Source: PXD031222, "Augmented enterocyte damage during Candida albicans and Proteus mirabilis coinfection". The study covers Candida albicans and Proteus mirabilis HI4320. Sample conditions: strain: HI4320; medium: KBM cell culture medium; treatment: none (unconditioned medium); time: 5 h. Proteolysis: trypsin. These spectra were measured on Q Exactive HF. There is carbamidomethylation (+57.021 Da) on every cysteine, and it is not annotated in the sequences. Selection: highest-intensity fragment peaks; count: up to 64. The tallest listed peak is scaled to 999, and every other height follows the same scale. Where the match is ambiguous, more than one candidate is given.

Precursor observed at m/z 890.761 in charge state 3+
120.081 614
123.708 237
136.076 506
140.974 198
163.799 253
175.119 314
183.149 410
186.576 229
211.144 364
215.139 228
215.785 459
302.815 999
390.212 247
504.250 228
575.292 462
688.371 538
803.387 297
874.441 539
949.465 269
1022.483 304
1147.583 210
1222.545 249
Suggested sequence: LPLGEEFYEQIESNFADLANTGGR (confidence 90%)
Backbone bonds with an ion: 9 of 23; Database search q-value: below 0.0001; From protein: Probable cytosol aminopeptidase (pepA, B4F2N1); Organism: Proteus mirabilis; Precursor neutral mass: 2669.261 Da; Residues the ladder does not order: L1-P2, L3-Y8, E9-F15, T21-G23
Peak labels:
  120.08 imm(F)
  136.08 imm(Y)
  175.12 y1
  183.15 a2
  211.14 b2
  390.21 y4
  504.25 y5
  575.29 y6
  688.37 y7
  803.39 y8
  874.44 y9
  949.47 b8